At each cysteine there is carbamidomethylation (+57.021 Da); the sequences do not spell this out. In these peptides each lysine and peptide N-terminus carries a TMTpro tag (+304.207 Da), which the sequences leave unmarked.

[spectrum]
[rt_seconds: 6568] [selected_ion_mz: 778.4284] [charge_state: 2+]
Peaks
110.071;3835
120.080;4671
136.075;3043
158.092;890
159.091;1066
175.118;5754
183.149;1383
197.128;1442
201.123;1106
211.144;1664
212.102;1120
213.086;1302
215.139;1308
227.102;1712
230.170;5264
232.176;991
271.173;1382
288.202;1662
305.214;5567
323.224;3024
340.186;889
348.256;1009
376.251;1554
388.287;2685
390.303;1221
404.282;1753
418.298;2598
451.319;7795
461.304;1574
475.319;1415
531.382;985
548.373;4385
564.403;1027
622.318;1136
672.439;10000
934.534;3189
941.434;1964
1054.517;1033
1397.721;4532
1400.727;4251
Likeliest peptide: AMDFN(+0.98)GILTIR
Match confidence: 98%
Mass error: +1.4 ppm
Bond coverage: 7 of 10
From protein: Basement membrane-specific heparan sulfate proteoglycan core protein (Hspg2, Q05793)
Position in protein: 1817-1827
Order not shown by the fragments: M2-D3, F4-N5, L8-T9
Marked peaks:
120.08 imm(F)
158.09 y1-NH3
175.12 y1
271.17 y2-NH3
288.20 y2
305.21 cleaved tag
348.26 a1
376.25 b1
622.32 b3
672.44 y6
934.53 y8
941.43 b6
1054.52 b7

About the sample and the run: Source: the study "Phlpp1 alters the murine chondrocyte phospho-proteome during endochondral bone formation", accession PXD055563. The sample derives from Mus musculus. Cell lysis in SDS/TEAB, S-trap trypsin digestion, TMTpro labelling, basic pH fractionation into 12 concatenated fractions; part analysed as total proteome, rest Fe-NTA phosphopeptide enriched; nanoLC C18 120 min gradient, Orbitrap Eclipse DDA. Experimental condition: material: chondrocytes; extract: total protein (unenriched); fraction: 09. Protein cleavage by trypsin.